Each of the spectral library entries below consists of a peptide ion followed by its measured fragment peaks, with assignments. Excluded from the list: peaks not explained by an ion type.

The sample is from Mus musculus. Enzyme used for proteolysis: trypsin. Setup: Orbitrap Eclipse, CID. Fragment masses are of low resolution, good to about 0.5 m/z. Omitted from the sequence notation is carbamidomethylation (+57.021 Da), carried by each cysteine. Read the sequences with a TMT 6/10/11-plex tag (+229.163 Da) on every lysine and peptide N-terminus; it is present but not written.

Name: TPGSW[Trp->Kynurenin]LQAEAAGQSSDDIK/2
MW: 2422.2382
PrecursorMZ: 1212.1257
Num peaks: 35
376.34 180 y1
489.37 773 y2
490.40 197 y2 13C
572.21 49 b4
604.44 466 y3
605.40 148 y3 13C
719.34 67 y4
744.23 82 b5-H2O
745.38 45 b5-H2O 13C
762.33 187 b5
763.47 117 b5 13C
806.38 108 y5
807.41 65 y5 13C
847.33 51 a6
875.35 250 b6
893.43 348 y6
894.45 147 y6 13C
1003.46 392 b7
1021.41 69 y7
1047.30 999 y18^2
1061.41 59 y8-NH3
1074.54 225 b8
1078.42 470 y8
1149.57 360 y9
1175.52 106 a9
1220.55 162 y10
1274.54 206 b10
1331.58 132 y11-H2O
1345.56 231 b11
1349.52 176 y11
1403.62 126 y12-NH3
1404.58 51 y12-NH3 13C
1420.47 249 y12
1661.74 61 y14
1934.64 198 b17
ID confidence: probable